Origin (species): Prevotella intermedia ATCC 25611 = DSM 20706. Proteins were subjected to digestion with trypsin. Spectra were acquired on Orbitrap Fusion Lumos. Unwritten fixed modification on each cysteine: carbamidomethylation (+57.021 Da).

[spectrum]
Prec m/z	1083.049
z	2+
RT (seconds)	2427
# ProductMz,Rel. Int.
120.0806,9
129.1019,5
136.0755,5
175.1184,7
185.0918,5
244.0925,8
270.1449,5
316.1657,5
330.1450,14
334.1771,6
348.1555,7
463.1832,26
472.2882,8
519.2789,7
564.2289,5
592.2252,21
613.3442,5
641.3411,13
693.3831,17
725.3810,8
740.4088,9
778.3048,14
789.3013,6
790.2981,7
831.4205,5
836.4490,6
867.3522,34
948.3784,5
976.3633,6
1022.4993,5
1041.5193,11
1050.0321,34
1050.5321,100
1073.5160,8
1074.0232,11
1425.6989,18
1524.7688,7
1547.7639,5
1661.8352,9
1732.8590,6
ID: VSFVAHVGFLGW(diox)QSVKEDK
Reliability: 35%
Also possible: anything else (confidence 65%)
Observed mass: 2164.083 Da
Fragment ions:
1425.6989	y12
641.3411	b6
1661.8352	y14
120.0806	immonium F
740.4088	b7
519.2789	y4
1524.7688	y13
334.1771	b3
1732.8590	y15
613.3442	a6
129.1019	y1-H2O
316.1657	b3-H2O
831.4205	y14^2+
1547.7639	b14